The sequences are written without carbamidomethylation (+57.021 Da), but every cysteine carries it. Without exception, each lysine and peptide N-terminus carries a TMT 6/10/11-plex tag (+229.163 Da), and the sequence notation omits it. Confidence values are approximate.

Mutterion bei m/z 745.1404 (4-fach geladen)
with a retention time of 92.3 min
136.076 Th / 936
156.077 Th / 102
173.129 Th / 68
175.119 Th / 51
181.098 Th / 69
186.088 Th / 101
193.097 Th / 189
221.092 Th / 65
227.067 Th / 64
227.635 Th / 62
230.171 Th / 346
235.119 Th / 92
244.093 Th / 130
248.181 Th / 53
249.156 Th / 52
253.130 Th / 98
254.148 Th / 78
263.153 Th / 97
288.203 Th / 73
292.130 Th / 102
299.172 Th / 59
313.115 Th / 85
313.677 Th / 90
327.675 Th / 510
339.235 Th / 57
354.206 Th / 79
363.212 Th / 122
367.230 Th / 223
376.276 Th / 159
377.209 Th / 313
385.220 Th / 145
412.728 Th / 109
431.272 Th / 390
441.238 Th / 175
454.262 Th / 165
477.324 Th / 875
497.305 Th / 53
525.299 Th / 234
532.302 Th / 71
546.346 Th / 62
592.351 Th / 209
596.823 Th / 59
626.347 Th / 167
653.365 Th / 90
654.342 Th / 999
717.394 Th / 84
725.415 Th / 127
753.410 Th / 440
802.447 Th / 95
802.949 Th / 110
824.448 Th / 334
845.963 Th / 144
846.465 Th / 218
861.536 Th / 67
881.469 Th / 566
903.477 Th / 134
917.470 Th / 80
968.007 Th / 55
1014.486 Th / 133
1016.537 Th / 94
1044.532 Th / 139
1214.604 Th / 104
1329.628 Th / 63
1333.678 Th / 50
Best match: HSAEVAGYQDSIGQLESDLRN[Deamidated]TK 0.99
Modified residues: deamidation on N21
Formula: C121[13C]8H207N33[15N]2O45
Theoretical neutral mass: 2976.5194 Da
Matched intensity: 86%
Bonds covered: 19 of 22
Protein's organism: Mus musculus
Precursor neutral mass: 2976.532 Da
Matched peaks:
136.076 Th / 936 (imm. Y)
156.077 Th / 102 (unassigned)
173.129 Th / 68 (unassigned)
175.119 Th / 51 (unassigned)
181.098 Th / 69 (unassigned)
186.088 Th / 101 (internal GQ)
193.097 Th / 189 (internal GY-CO)
221.092 Th / 65 (internal GY)
227.067 Th / 64 (unassigned)
227.635 Th / 62 (b2 2+)
230.171 Th / 346 (cleaved tag)
235.119 Th / 92 (unassigned)
244.093 Th / 130 (internal QD)
248.181 Th / 53 (unassigned)
249.156 Th / 52 (unassigned)
253.130 Th / 98 (unassigned)
254.148 Th / 78 (b3-H2O 2+)
263.153 Th / 97 (b3 2+)
288.203 Th / 73 (unassigned)
292.130 Th / 102 (internal YQ)
299.172 Th / 59 (internal IGQ)
313.115 Th / 85 (unassigned)
313.677 Th / 90 (unassigned)
327.675 Th / 510 (b4 2+)
339.235 Th / 57 (a1)
354.206 Th / 79 (unassigned)
363.212 Th / 122 (unassigned)
367.230 Th / 223 (b1)
376.276 Th / 159 (y1)
377.209 Th / 313 (b5 2+)
385.220 Th / 145 (internal DLR)
412.728 Th / 109 (b6 2+)
431.272 Th / 390 (y5 2+)
441.238 Th / 175 (b7 2+)
454.262 Th / 165 (b2)
477.324 Th / 875 (y2)
497.305 Th / 53 (a3)
525.299 Th / 234 (b3)
532.302 Th / 71 (y7 2+)
546.346 Th / 62 (unassigned)
592.351 Th / 209 (y3)
596.823 Th / 59 (y8 2+)
626.347 Th / 167 (a4)
653.365 Th / 90 (y9 2+)
654.342 Th / 999 (b4)
717.394 Th / 84 (y10 2+)
725.415 Th / 127 (a5)
753.410 Th / 440 (b5)
802.447 Th / 95 (y12 2+)
802.949 Th / 110 (y12 2+ 13C)
824.448 Th / 334 (b6)
845.963 Th / 144 (y13 2+)
846.465 Th / 218 (y13 2+ 13C)
861.536 Th / 67 (y5)
881.469 Th / 566 (b7)
903.477 Th / 134 (y14 2+)
917.470 Th / 80 (unassigned)
968.007 Th / 55 (unassigned)
1014.486 Th / 133 (unassigned)
1016.537 Th / 94 (a8)
1044.532 Th / 139 (b8)
1214.604 Th / 104 (unassigned)
1329.628 Th / 63 (unassigned)
1333.678 Th / 50 (unassigned)

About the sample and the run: Taxon: Mus musculus. Sample details: material: spinal cord, Triton X-100 insoluble fraction; extract: 0.5% Triton X-100 insoluble fraction. The proteins had been digested by trypsin. MS used: Orbitrap Fusion Lumos.